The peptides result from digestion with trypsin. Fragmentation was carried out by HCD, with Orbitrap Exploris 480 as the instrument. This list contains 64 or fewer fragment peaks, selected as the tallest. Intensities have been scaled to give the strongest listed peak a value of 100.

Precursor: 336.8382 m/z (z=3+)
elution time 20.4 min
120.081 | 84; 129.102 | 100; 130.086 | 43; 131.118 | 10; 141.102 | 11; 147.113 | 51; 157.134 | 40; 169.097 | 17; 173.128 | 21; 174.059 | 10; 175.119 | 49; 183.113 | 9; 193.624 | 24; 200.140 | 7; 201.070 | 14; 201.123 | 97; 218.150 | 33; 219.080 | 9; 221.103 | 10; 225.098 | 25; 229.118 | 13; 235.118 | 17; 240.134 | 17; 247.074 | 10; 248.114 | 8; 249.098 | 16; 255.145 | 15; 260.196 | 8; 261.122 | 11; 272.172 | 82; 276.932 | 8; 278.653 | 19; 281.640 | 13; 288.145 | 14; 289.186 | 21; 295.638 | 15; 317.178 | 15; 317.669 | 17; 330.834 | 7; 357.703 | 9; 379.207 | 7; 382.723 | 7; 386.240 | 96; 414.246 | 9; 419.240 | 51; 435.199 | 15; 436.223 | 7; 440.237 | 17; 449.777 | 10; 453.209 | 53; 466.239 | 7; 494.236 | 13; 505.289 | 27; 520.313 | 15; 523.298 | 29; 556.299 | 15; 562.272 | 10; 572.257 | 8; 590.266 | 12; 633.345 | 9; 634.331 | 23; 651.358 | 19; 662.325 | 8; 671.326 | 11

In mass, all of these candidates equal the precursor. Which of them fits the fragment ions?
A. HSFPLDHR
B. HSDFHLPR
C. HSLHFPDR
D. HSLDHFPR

Option D: HSLDHFPR. Per candidate, the matched b and y ions number 3 for A, 4 for B, 4 for C and 11 for D.

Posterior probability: 99%
Peak identities: imm F (120.081) | y2 (272.172) | b4 (453.209) | y3 (419.240) | y1 (175.119) | b2 (225.098) | y4^2 (278.653) | b5^2 (295.638) | y2-NH3 (255.145) | b4-H2O (435.199) | y4 (556.299) | b5 (590.266) | y5 (671.326) | a5 (562.272) | b5-H2O (572.257) | prec-H2O^3 (330.834) | y7^2 (436.223)
Probable co-eluting peptide: MDLQHPAAK, charge 3, m/z 337.51; its peaks: y1 (147.113) | y2 (218.150) | b2 (247.074) | y3 (289.186) | y4 (386.240) | y5 (523.298) | y6 (651.358)